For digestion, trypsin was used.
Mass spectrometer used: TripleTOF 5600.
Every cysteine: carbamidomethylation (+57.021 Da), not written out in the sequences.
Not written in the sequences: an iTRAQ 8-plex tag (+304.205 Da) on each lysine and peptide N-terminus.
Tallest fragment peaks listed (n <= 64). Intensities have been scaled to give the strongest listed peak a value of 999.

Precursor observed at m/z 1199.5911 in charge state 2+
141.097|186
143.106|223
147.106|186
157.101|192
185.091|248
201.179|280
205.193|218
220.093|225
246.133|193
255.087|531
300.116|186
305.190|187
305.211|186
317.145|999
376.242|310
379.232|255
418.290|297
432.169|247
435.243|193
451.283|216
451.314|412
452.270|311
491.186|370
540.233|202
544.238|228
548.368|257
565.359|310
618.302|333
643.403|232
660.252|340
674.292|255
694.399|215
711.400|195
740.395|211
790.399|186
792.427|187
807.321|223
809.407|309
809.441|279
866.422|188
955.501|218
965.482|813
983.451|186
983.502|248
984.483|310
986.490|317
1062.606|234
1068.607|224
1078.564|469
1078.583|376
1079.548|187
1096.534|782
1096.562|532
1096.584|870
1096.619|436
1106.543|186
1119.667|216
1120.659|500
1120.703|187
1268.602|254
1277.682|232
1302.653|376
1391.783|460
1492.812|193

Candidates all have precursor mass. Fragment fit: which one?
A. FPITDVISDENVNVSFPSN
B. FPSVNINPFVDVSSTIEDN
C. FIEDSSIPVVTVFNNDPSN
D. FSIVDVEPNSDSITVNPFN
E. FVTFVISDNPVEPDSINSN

FIEDSSIPVVTVFNNDPSN, option C.

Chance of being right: 99%
Explained peaks: 220.093 y2; 317.145 y3; 432.169 y4; 660.252 y6; 807.321 y7; 1302.653 y12; 565.359 b2; 694.399 b3; 809.441 b4; 983.502 b6; 1096.584 b7; 1391.783 b10; 1492.812 b11; 300.116 y3-NH3; 965.482 b6-H2O; 1078.564 b7-H2O; 955.501 a6; 491.186 FNND internal; 305.211 cleaved tag